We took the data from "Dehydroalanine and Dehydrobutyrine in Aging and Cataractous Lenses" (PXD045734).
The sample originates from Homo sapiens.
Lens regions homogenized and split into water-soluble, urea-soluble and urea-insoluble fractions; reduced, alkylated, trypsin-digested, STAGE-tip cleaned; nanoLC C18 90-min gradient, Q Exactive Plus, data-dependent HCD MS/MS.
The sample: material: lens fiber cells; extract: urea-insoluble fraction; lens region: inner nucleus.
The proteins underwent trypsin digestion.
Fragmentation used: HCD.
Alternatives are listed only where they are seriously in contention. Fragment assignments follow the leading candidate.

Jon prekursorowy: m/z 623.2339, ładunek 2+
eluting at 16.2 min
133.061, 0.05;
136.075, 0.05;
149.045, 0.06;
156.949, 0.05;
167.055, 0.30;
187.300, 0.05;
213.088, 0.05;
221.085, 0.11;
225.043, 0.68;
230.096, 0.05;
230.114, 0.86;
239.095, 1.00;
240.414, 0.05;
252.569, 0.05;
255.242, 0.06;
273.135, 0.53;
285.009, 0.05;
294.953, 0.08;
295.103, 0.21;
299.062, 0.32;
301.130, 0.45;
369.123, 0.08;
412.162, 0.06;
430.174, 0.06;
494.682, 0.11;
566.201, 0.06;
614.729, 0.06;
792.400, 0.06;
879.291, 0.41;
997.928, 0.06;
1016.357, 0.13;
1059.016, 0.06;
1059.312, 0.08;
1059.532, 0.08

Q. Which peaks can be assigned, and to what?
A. y1 +N at 133.06 | y2 +P at 230.11 | b2 +HY at 301.13 | b3 +E at 430.17 | b7 at 879.29 | b8 +H at 1016.36 | y2-NH3 at 213.09 | b3-H2O at 412.16 | a2 at 273.14 | precursor-NH3(2+) at 614.73 | imm(Y) at 136.08

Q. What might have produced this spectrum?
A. HYEC[Carbamidomethyl]SSDHPN 99%